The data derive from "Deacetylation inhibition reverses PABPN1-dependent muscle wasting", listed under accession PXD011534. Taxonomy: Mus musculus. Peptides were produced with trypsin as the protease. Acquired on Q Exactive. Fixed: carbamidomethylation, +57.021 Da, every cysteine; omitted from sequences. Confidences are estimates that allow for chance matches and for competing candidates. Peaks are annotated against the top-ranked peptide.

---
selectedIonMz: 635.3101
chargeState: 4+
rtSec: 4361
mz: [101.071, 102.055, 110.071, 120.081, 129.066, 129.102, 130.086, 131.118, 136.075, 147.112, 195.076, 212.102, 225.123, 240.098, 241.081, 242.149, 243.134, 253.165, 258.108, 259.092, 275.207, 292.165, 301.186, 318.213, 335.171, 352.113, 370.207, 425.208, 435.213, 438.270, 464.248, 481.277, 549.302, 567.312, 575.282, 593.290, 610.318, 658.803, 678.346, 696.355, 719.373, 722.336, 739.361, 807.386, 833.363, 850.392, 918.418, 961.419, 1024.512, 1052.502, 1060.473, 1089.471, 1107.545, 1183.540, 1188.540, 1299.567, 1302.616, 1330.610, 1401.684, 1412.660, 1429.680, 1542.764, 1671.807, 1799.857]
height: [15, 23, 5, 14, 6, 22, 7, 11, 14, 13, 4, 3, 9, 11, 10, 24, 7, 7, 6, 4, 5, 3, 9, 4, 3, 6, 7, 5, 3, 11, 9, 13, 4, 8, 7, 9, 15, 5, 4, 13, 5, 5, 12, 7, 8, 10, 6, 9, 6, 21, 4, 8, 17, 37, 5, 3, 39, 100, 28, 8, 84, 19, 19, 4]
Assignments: 101.071 = Imm-Q, 102.055 = Imm-E, 110.071 = Imm-H, 120.081 = Imm-F, 129.102 = y1-H2O, 130.086 = y1-NH3, 136.075 = Imm-Y, 147.112 = y1, 225.123 = b2-NH3, 240.098 = internal-EQ-H2O, 241.081 = internal-EE-H2O, 242.149 = b2, 243.134 = internal-LE, 258.108 = internal-EQ, 259.092 = internal-EE, 301.186 = y2-NH3, 318.213 = y2, 335.171 = internal-YK(carb), 370.207 = b3, 425.208 = y6-H2O 2+, 464.248 = y3-NH3, 481.277 = y3, 593.290 = y4-NH3, 610.318 = y4, 678.346 = y10 2+, 722.336 = y5-NH3, 739.361 = y5, 850.392 = y6-NH3, 1024.512 = a8, 1052.502 = b8, 1183.540 = b9, 1302.616 = a10, 1330.610 = b10, 1401.684 = a11, 1412.660 = b11-NH3, 1429.680 = b11, 1542.764 = b12, 1671.807 = b13, 1799.857 = b14
Peptide: LQQFFNHHMFVLEQEEYK(carb)K (confidence 0.90)
Mods: carbamylation on K18 | Monoisotopic mass: 2537.2162 Da | Error: -1.9 ppm | Matched intensity: 79% | Backbone bonds with an ion: 13 of 18 | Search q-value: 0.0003 | Measured neutral mass: 2537.211 Da